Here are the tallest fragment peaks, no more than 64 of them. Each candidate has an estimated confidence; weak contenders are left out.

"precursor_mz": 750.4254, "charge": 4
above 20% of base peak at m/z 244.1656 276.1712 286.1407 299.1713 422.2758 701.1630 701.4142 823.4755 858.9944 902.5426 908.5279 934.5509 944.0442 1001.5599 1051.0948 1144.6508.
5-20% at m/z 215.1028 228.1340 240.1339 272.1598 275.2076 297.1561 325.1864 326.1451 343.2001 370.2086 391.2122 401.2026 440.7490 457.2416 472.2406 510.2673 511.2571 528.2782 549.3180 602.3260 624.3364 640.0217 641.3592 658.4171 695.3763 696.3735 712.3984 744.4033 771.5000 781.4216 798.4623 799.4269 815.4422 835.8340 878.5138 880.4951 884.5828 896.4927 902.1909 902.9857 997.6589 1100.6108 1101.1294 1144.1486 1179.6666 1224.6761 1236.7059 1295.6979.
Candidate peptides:
- ALNASALASVVDAVAPTFRLEPGNLVFKK	99%
Share of listed intensity explained: 68% | Backbone bonds with an ion: 16 of 28 | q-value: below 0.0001 | Protein match: Matrix-associated zinc metalloprotease FibA (fibA, Q1CZD2) | Residues: 77-105 | Observed mass: 2997.672 Da | Residues the ladder does not order: A1-N3, P16-E21, P22-V26
Assigned peaks: 215.1028 = internal VD, 228.1340 = internal LN, 272.1598 = internal SAL, 275.2076 = y2, 276.1712 = internal FK, 286.1407 = internal VDA, 299.1713 = b3, 343.2001 = internal ASAL, 370.2086 = b4, 401.2026 = internal SVVD, 422.2758 = y3, 457.2416 = b5, 510.2673 = b6-H2O, 528.2782 = b6, 549.3180 = y14³⁺, 624.3364 = b7-NH3, 641.3592 = b7, 695.3763 = b8-NH3, 712.3984 = b8, 744.4033 = internal PTFRLE, 781.4216 = b9-H2O, 799.4269 = b9, 823.4755 = y14²⁺, 858.9944 = y15²⁺, 880.4951 = b10-H2O, 902.5426 = y8, 908.5279 = y16²⁺, 944.0442 = y17²⁺, 1001.5599 = y18²⁺, 1051.0948 = y19²⁺, 1144.1486 = y21²⁺, 1144.6508 = y21²⁺ isotope, 1179.6666 = y22²⁺

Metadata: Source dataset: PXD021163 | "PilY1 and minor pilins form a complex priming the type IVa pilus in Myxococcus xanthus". The analysed material came from Myxococcus xanthus DK 1622. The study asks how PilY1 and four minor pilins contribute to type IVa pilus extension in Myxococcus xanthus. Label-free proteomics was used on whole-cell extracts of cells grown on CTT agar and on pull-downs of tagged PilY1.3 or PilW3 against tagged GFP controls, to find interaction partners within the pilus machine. The sample: strain: DK1622 derivative. Proteins were subjected to digestion with trypsin. Spectra from Q Exactive.